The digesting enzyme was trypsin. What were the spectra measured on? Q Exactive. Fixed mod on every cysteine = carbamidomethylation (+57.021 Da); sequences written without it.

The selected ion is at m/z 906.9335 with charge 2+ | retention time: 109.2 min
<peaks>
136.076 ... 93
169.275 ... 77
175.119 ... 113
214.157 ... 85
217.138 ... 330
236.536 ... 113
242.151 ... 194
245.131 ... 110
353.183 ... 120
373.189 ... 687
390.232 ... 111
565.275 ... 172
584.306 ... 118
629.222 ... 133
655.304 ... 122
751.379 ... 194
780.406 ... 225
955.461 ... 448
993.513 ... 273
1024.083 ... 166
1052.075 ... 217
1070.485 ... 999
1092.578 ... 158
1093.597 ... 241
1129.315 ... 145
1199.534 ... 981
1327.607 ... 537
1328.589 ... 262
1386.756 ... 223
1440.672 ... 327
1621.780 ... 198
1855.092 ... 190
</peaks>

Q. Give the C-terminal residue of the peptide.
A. R, that is, arginine.

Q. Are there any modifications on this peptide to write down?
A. No modification to report.

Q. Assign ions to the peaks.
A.
y(1) +R 175.119
y(4) +NFE 565.275
y(6) +SV 751.379
y(8) +GF 955.461
y(9) +D 1070.485
y(10) +E 1199.534
y(11) +Q 1327.607
y(12) +L 1440.672
b(2) +ML 245.131
b(3) +Q 373.189
y(11)-H2O++ 655.304
a(2) 217.138
int(LQ-CO) 214.157
int(LQ) 242.151

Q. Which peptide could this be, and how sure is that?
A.
1. MLQLQEDGFSVNFER - 99%
Likely interfering peptide: RVVYDFVNVIQGDATLNQALIKDK, 3+, precursor 907.17. Ions: y(3) 390.232, b(6) 780.406, b(8) 993.513, b(9) 1092.578, y(13) 1386.756